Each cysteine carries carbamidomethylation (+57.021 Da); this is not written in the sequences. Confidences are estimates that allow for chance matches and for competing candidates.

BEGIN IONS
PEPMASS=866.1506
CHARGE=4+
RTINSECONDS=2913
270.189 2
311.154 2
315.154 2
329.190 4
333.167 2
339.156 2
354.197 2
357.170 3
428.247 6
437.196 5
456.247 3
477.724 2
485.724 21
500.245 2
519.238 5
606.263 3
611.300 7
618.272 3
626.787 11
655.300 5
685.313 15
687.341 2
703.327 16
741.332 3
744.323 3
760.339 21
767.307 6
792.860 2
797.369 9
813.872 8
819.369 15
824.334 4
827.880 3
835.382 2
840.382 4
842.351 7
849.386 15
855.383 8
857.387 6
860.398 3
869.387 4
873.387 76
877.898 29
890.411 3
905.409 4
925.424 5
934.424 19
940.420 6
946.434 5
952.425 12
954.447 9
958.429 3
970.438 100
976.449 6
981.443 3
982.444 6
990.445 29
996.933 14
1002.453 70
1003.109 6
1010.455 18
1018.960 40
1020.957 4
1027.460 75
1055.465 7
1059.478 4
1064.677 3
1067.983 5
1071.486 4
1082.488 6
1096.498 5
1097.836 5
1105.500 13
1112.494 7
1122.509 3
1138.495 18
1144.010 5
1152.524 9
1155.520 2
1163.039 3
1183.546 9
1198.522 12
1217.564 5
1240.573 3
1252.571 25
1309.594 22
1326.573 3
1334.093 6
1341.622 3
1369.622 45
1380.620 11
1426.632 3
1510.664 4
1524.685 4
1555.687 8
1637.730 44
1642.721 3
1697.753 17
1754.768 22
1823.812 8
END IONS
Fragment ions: a5 at 428.247, y9++ at 437.196, b5 at 456.247, y10++ at 485.724, y5 at 519.238, y6 at 606.263, y13-NH3++ at 618.272, y13++ at 626.787, y14++ at 655.300, y7-H2O at 685.313, y7 at 703.327, y8 at 760.339, y18++ at 819.369, y9-H2O at 855.383, y9 at 873.387, y10-H2O at 952.425, y10 at 970.438, y21++ at 976.449, y11 at 1027.460, b24-H2O++ at 1067.983, b25-H2O++ at 1096.498, y36+++ at 1097.836, b25++ at 1105.500, y12-NH3 at 1138.495, y12 at 1155.520, y26++ at 1198.522, y13 at 1252.571, y14 at 1309.594, y15 at 1380.620, y17 at 1524.685, y18 at 1637.730, y20 at 1823.812
Potential peptides:
* GLVGEP[Oxidation]GPAGSKGESGNKGEP[Oxidation]GSAGPQGPP[Oxidation]GPSGEEGK: favoured, 65%
* GLVGEPGP[Oxidation]AGSKGESGNKGEP[Oxidation]GSAGPQGPP[Oxidation]GPSGEEGK: outside chance, 5%
These differ only in where the modification sits.
Precursor neutral mass: 3460.573 Da

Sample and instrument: Organism of origin: Homo sapiens. Sample details: material: skin tissue, formalin-fixed paraffin-embedded, laser-capture microdissected; clinical group: normal skin. The peptides come from proteins digested with trypsin. The mass spectrometer was LTQ Orbitrap.